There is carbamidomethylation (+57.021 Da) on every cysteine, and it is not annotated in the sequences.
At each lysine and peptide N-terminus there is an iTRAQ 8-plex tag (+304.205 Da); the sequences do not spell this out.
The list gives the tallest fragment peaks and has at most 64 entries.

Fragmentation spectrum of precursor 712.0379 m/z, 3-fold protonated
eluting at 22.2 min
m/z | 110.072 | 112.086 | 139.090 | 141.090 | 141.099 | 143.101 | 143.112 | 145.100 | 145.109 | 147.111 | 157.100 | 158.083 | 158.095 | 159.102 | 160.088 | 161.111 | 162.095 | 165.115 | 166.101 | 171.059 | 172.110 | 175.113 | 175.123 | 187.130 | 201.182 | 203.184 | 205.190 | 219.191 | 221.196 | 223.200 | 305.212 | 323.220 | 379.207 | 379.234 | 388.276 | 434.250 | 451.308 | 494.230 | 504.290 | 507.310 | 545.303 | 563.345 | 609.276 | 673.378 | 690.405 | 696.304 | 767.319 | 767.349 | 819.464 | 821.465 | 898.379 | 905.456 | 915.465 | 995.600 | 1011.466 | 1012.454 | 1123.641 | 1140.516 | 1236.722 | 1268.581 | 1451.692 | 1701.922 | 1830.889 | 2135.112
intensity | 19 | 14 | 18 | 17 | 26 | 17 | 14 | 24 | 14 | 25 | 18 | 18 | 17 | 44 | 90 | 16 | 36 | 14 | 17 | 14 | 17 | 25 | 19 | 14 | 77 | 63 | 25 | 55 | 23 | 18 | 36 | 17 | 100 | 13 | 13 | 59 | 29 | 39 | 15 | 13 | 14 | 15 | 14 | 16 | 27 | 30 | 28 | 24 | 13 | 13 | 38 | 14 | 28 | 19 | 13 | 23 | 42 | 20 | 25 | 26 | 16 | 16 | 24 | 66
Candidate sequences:
  EKEQLMASDDFGR [0.99]
Modified residues: only the fixed ones
Calculated mass: 2133.0986 Da
Precursor mass error: -3.1 ppm
Bond coverage: 9 of 12
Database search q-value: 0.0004
Source protein: Spectrin alpha chain, non-erythrocytic 1 (Sptan1, P16546)
Species: Mus musculus
Residues the ladder does not order: S8-D9, F11-R13
Fragment ions:
112.086	immonium R-NH3
158.095	y1-NH3
305.212	whole tag
379.207	y3
434.250	b1
494.230	y4
690.405	int KEQ
696.304	y6
767.319	y7
898.379	y8
995.600	b3
1011.466	y9
1123.641	b4
1236.722	b5
1268.581	y11

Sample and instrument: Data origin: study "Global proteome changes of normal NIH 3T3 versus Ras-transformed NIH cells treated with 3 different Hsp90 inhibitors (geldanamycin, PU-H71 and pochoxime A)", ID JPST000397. This one is from Mus musculus. Sample conditions: material: cultured fibroblast cells; time: 24 h treatment; medium: DMEM with 10% fetal bovine serum; mixed in run: normal NIH-3T3 and Ras-transformed NIH-3T3 cells treated with vehicle (DMSO), geldanamycin, PU-H71 or pochoxime A. Protease used: trypsin. Measurements were performed with TripleTOF 5600 as the instrument.